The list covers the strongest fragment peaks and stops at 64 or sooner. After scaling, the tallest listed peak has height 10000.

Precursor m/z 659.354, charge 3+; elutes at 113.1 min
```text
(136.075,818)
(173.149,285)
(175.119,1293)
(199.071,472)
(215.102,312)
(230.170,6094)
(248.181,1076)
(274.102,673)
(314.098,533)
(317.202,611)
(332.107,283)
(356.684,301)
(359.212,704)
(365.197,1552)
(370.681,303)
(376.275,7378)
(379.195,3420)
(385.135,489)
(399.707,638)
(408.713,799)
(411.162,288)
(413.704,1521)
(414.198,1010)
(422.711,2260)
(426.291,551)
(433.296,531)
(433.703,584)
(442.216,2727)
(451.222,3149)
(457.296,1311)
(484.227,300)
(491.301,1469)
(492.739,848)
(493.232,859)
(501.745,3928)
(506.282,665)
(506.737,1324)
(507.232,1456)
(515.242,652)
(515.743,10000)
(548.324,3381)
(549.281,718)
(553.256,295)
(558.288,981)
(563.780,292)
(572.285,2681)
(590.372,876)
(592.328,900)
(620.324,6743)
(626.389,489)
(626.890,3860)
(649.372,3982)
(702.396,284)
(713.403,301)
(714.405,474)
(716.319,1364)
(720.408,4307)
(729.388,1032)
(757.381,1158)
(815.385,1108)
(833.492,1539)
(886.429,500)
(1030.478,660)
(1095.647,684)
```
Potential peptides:
1. (tmt)-EFNHSGELLATGDK(tmt) | confident, 99%
Modified residues: a TMT 6/10/11-plex tag on the N-terminus and a TMT 6/10/11-plex tag on K14
Molecular formula: C81[13C]8H140N20[15N]2O28
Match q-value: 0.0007
Observed mass: 1975.040 Da
Fragment assignments: 230.170 = tag ion, 274.102 = internal-SGE, 359.212 = b1, 370.681 = b4-NH3++, 376.275 = y1, 379.195 = b4++, 411.162 = internal-HSGE, 413.704 = b5-H2O++, 414.198 = b5-NH3++, 422.711 = b5++, 442.216 = b6-H2O++, 451.222 = b6++, 491.301 = y2, 506.282 = b2, 506.737 = b7-H2O++, 507.232 = b7-NH3++, 515.743 = b7++, 548.324 = y3, 572.285 = b8++, 592.328 = a3, 620.324 = b3, 649.372 = y4, 702.396 = y5-H2O, 720.408 = y5, 729.388 = a4, 757.381 = b4, 833.492 = y6, 1030.478 = b7

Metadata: Biological source: Homo sapiens. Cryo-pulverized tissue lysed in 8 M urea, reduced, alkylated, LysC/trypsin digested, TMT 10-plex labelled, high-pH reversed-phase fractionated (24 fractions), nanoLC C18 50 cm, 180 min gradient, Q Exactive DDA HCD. The digest was prepared with trypsin. Measured on Q Exactive (HCD).